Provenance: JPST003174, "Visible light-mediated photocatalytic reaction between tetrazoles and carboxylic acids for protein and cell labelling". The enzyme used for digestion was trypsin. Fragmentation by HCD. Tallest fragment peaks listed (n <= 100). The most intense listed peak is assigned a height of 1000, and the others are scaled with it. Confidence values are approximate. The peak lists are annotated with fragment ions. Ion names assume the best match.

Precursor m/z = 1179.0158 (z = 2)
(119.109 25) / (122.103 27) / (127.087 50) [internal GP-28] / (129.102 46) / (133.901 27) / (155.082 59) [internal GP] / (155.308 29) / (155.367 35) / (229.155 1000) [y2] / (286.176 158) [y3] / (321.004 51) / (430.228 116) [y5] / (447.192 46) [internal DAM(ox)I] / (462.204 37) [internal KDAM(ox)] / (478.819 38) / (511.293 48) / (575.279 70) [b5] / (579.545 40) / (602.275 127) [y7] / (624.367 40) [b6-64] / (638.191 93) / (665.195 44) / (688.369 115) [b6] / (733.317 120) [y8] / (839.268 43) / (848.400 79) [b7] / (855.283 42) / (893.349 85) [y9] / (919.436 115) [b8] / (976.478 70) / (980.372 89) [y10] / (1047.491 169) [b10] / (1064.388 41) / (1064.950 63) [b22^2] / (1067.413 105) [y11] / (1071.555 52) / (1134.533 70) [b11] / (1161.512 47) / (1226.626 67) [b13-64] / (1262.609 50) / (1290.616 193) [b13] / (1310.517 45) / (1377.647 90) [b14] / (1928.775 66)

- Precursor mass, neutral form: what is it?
  That works out to 2356.017 Da: (m/z − 1.00728) × 2.

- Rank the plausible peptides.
  IKDAM(ox)IC(cam)AGASGVSSC(cam)MGDSGGPL (confident, 99%)